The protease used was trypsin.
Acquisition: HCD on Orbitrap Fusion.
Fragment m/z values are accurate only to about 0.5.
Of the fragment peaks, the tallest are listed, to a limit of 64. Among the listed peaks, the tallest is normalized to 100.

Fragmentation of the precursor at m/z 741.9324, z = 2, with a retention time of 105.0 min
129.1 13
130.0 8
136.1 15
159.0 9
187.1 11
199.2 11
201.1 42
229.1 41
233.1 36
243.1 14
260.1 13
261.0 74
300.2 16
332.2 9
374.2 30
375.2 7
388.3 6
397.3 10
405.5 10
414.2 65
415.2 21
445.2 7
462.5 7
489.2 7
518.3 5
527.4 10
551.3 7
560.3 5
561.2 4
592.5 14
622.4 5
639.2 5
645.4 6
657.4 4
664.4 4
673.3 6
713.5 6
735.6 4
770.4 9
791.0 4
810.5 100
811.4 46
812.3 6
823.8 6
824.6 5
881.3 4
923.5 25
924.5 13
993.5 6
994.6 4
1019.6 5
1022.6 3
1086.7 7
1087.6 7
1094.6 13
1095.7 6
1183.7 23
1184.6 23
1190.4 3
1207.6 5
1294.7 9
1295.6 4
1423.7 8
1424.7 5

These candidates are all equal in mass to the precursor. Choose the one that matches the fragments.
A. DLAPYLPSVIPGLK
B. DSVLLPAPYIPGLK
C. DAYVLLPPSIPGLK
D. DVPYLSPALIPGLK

A
b and y ions matched to peaks: 17 for A, 4 for B, 5 for C and 3 for D.

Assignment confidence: 99%
Interpreted peaks:
129.1 → y1-H2O
136.1 → imm. Y
201.1 → a2
229.1 → b2
243.1 → y2-NH3
260.1 → y2
300.2 → b3 or y3-NH3
397.3 → b4 or y4-NH3
414.2 → y4
415.2 → y4 M+1
462.5 → y9++
527.4 → y5
560.3 → b5
592.5 → y11++
645.4 → a6
673.3 → b6
713.5 → y7
770.4 → b7
810.5 → y8
811.4 → y8 M+1
923.5 → y9
924.5 → y9 M+1
1086.7 → y10
1087.6 → y10 M+1
1183.7 → y11